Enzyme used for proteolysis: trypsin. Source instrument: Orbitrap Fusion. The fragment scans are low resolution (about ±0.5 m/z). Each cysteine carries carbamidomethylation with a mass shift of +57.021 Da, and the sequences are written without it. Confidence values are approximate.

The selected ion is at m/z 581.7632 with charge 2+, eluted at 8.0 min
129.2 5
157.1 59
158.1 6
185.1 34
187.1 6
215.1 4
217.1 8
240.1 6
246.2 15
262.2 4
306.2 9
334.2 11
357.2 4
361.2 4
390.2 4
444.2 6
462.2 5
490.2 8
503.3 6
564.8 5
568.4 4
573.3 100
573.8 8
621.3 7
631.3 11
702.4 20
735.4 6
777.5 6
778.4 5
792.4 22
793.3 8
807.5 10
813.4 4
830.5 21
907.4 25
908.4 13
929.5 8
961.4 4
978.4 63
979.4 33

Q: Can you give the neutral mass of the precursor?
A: 1161.512 Da. Working: subtract the proton mass 1.00728 from the m/z, then multiply by 2.

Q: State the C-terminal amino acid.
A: R (arginine).

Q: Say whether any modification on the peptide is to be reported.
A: No.

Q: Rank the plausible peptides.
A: AIADGNMEDAR
Reliability: confident, 99%
Competing matches: none

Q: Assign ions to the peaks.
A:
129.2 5 none
157.1 59 a2
158.1 6 none
185.1 34 b2
187.1 6 none
215.1 4 none
217.1 8 none
240.1 6 none
246.2 15 y2
262.2 4 none
306.2 9 none
334.2 11 none
357.2 4 none
361.2 4 y3
390.2 4 none
444.2 6 none
462.2 5 none
490.2 8 y4
503.3 6 none
564.8 5 none
568.4 4 none
573.3 100 none
573.8 8 none
621.3 7 y5
631.3 11 none
702.4 20 none
735.4 6 y6
777.5 6 none
778.4 5 none
792.4 22 y7
793.3 8 y7 iso1
807.5 10 none
813.4 4 none
830.5 21 none
907.4 25 y8
908.4 13 y8 iso1
929.5 8 none
961.4 4 y9-17
978.4 63 y9
979.4 33 y9 iso1

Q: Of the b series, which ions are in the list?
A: b2.

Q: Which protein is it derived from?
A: Flap endonuclease 1 (fen, A9A4B0), residues 108 to 118.

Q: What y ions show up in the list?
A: y2, y3, y4, y5, y6, y7, y8 and y9.